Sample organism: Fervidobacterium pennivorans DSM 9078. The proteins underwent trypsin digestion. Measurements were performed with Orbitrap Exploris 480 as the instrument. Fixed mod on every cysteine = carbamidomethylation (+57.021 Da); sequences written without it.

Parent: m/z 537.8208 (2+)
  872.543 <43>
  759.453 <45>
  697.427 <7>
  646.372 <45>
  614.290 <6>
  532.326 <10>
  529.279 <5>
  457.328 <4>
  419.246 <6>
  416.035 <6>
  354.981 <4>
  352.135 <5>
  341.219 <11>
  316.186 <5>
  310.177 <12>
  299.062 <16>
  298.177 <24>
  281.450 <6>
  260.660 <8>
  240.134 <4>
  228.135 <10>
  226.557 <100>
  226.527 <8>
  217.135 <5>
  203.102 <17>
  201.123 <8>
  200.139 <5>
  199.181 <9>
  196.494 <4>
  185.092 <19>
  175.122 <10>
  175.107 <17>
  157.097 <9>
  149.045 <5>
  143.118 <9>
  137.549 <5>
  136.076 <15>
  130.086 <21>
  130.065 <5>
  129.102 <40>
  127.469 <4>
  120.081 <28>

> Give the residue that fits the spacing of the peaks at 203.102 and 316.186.
Subtraction gives 113.084, which matches the residue mass of leucine or isoleucine (L/I) (113.084).

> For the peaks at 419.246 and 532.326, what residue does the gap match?
The residue matching the gap of 113.080 is leucine or isoleucine (L/I), residue mass 113.084.

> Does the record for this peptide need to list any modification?
No reportable modification.

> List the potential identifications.
TTLINLLMR (0.99)

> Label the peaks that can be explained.
175.107 = a2; 175.122 = y1; 185.092 = b2-18; 203.102 = b2; 298.177 = b3-18; 316.186 = b3; 341.219 = internal-LIN; 419.246 = y3; 532.326 = y4; 646.372 = y5; 759.453 = y6; 872.543 = y7

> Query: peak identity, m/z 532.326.
What appears at m/z 532.326 is y4, namely the last 4 residues (LLMR), charge 1+.

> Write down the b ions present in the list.
b2 and b3.